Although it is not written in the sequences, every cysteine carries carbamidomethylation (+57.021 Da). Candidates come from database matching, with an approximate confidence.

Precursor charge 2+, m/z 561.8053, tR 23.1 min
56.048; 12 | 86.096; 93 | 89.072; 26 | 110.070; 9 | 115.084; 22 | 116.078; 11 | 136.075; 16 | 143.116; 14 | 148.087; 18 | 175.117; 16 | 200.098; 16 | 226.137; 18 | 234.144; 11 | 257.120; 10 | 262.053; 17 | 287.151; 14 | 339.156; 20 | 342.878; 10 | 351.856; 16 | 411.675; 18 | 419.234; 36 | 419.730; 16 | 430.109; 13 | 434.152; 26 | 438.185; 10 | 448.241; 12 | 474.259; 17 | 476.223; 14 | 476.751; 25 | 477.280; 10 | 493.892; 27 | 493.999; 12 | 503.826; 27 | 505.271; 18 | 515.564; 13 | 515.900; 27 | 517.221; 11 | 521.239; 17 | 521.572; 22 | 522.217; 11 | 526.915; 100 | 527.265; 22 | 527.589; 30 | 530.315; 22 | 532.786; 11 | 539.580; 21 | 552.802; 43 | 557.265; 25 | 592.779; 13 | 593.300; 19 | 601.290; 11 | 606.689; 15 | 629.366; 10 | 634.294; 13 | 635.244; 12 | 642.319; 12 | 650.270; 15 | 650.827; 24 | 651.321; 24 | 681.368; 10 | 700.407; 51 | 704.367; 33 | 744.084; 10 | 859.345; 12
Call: IGDHAVNVAAR
Confidence: firm, 99%
PTMs: none | Chemical formula: C47H79N17O15 | Calculated monoisotopic mass: 1121.5942 Da | Mass error: +1.7 ppm | Cleavages seen: 7 of 10 | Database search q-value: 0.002 | Protein match: Phosphate-specific transport system accessory protein PhoU (phoU2, I3R763) | Taxon: Haloferax mediterranei
Fragment annotation:
- y(1), 175.12
- y(6), 629.37
- y(7), 700.41
- y(8)^2, 419.23
- y(9)^2, 476.75
- y(10)^2, 505.27
- b(6), 593.30
- b(5)-18, 476.22
- a(2), 143.12
- prec-18^2, 552.80
- imm(L/I), 86.10
- imm(H), 110.07

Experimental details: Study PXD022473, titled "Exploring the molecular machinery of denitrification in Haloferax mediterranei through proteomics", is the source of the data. Sample organism: Haloferax mediterranei ATCC 33500. Membrane pellet solubilised with Triton X-100, enriched by DEAE-Sepharose then Q-Sepharose; TCA precipitation, reduction, alkylation, trypsin in-solution digestion, C18 desalting; Agilent 1290 LC with AdvanceBio peptide mapping column, 6550 QTOF, positive ESI, Auto MS/MS top 20. Cleavage enzyme: trypsin. The method of fragmentation was CID.